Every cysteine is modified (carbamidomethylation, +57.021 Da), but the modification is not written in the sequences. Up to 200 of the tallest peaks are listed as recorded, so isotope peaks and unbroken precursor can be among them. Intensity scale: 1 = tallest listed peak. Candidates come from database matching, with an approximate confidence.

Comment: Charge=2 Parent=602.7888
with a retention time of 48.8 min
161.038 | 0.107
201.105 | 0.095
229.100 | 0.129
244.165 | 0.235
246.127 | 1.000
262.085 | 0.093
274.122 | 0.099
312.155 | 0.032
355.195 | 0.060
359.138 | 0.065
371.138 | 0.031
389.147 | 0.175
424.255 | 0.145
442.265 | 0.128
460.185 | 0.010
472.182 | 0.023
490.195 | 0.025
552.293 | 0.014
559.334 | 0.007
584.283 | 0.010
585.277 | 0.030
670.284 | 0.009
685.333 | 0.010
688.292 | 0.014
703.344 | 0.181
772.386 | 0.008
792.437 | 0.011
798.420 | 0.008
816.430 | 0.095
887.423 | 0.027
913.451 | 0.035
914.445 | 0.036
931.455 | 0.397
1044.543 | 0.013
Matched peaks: 244.165 -> y2, 442.265 -> y4, 703.344 -> y6, 816.430 -> y7, 931.455 -> y8, 1044.543 -> y9, 274.122 -> b2, 389.147 -> b3, 424.255 -> y4-H2O, 584.283 -> y5-H2O, 685.333 -> y6-H2O, 798.420 -> y7-H2O, 913.451 -> y8-H2O, 371.138 -> b3-H2O, 246.127 -> a2, 262.085 -> int. TC, 359.138 -> int. TCP, 460.185 -> int. TCPT, 490.195 -> int. DITC
Best match: CIDITCPTPK (0.99)
PTMs: only the fixed ones; Chemical formula: C50H85N13O17S2; Calculated monoisotopic mass: 1203.5628 Da; Residues whose order the peaks leave open: T5-C6, P7-T8, P9-K10

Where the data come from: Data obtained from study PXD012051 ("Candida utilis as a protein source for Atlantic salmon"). The origin of the sample is Salmo salar. Plasma diluted to 40 µg protein, in-solution trypsin digestion, ZipTip C18 cleanup; nanoLC on 50 cm Acclaim PepMap C18 coupled to Q Exactive, DDA top-10 HCD, label-free MS1 quantification with MaxQuant. Conditions of this sample: material: blood plasma. The digesting enzyme was trypsin. These spectra were measured on Q Exactive.